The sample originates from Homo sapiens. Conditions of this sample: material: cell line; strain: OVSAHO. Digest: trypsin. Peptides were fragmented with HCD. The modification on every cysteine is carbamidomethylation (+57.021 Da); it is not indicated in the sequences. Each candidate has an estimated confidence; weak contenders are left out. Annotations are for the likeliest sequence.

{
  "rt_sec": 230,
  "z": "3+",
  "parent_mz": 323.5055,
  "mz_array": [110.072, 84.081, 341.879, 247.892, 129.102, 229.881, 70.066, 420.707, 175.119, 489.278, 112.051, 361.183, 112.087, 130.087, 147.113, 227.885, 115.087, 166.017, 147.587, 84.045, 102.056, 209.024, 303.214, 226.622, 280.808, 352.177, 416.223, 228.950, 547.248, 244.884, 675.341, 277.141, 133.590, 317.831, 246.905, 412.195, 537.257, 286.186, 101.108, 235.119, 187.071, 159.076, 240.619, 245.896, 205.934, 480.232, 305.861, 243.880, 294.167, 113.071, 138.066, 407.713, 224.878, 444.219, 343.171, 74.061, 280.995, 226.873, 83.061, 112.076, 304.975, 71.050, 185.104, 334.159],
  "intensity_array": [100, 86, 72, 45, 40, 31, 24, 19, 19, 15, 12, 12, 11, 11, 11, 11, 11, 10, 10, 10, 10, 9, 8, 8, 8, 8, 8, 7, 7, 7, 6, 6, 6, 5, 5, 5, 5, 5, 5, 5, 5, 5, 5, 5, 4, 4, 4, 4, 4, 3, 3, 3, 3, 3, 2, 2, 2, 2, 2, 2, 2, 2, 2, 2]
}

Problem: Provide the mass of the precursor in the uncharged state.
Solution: Take the m/z, subtract 1.00728, multiply what remains by 3, and you get 967.495 Da.

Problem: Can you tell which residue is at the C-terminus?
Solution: It is lysine (K).

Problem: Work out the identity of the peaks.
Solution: 147.113 (y1 +K); 74.061 (y1++); 303.214 (y2 +R); 489.278 (y4 +GE); 675.341 (y6 +GE); 416.223 (y7++ +R); 294.167 (b2 +HR); 147.587 (b2++); 480.232 (b4 +GE); 240.619 (b4++); 537.257 (b5 +G); 129.102 (y1-H2O); 130.087 (y1-NH3); 286.186 (y2-NH3); 407.713 (y7-NH3++); 277.141 (b2-NH3); 334.159 (b3-NH3); 317.831 (precursor-NH3+++); 343.171 (int. RGE); 84.045 (imm(E-H2O)); 84.081 (imm(K-NH3)); 101.108 (imm(K)); 102.056 (imm(E)); 110.072 (imm(H)); 112.087 (imm(R-NH3))

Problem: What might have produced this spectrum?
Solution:
#1 HRGEGERK - 99%